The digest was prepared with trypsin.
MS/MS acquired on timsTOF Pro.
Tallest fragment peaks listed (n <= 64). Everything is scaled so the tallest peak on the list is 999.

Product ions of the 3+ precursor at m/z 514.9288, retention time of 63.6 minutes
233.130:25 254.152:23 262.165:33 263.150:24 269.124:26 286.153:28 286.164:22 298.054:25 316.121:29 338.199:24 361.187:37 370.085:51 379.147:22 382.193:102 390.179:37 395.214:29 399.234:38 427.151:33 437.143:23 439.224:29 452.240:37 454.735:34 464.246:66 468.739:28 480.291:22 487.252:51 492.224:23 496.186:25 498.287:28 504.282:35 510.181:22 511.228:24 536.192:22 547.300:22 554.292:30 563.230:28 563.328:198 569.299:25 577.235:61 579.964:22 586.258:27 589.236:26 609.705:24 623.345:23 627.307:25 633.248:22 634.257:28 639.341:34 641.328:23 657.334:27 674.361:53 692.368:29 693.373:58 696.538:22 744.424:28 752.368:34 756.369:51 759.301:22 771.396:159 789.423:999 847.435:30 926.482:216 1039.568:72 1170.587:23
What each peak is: 563.328 (y(4)) | 692.368 (y(5) +E) | 789.423 (y(6) +P) | 395.214 (y(6)++) | 926.482 (y(7) +H) | 1039.568 (y(8) +L) | 286.153 (y(2)-NH3) | 399.234 (y(3)-NH3) | 674.361 (y(5)-H2O) | 454.735 (y(7)-H2O++) | 487.252 (internal PEFL) | 511.228 (internal HPEF)
Suggested sequence: SDGLMLHPEFLQR
Conf.: 99%
Runners-up: none in contention
Mods: none; Elemental formula: C68H107N19O20S; Error: -1.0 ppm; Intensity explained: 50%; Source protein: Complement component C8 beta chain (LOC116045616, A0A8D0AA01); Location: 308-320